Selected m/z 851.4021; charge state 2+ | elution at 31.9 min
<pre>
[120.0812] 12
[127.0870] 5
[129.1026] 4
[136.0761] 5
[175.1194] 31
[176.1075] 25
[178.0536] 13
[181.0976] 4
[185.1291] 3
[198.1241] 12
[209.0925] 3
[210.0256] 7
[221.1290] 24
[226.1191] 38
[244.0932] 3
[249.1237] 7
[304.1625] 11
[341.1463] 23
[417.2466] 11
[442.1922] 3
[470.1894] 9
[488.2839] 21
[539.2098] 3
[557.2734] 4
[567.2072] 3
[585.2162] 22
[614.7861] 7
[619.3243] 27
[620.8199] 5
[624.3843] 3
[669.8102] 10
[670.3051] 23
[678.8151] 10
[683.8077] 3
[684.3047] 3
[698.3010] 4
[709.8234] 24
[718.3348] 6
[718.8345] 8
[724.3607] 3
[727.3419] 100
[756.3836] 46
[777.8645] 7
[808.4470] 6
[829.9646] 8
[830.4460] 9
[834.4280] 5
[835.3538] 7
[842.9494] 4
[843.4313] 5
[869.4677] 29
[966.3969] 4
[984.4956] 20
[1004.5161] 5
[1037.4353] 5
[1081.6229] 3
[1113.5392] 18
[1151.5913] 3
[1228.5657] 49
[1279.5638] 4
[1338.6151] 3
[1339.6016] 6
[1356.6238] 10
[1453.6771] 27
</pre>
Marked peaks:
- y1 +R, 175.1194
- y2 +E, 304.1625
- y3 +I, 417.2466
- y4 +A, 488.2839
- y5 +M, 619.3243
- y6 +H, 756.3836
- y7 +I, 869.4677
- y8 +D, 984.4956
- y9 +E, 1113.5392
- y9^2+, 557.2734
- y10 +D, 1228.5657
- y10^2+, 614.7861
- y11 +Q, 1356.6238
- y11^2+, 678.8151
- y12 +P, 1453.6771
- y12^2+, 727.3419
- y13^2+ +T, 777.8645
- b2 +FT, 249.1237
- y11-18, 1338.6151
- y11-17, 1339.6016
- y11-18^2+, 669.8102
- y11-17^2+, 670.3051
- y12-18^2+, 718.3348
- y12-17^2+, 718.8345
- a2, 221.1290
- int AI, 185.1291
- int PQ-28, 198.1241
- int PQ, 226.1191
- int QD, 244.0932
- int PQD, 341.1463
- int TPQD, 442.1922
- int PQDE, 470.1894
- int PQDED, 585.2162
- int PQDEDI, 698.3010
- imm F, 120.0812
Top hit: FTPQDEDIHMAIER
Confidence: confident, 99%
Chemical formula: C73H112N20O25S; Precursor mass error: +4.0 ppm; Explained intensity: 78%; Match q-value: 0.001; Source protein: Argininosuccinate lyase (argH, A0A0S4KSE4); Residues: 90-103; Observed mass: 1700.790 Da; Residues the ladder does not order: none

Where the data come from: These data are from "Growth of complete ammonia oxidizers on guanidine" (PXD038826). Sample source (organism): Candidatus Nitrospira inopinata. The digesting enzyme was trypsin. Run on Q Exactive HF, fragmented with HCD.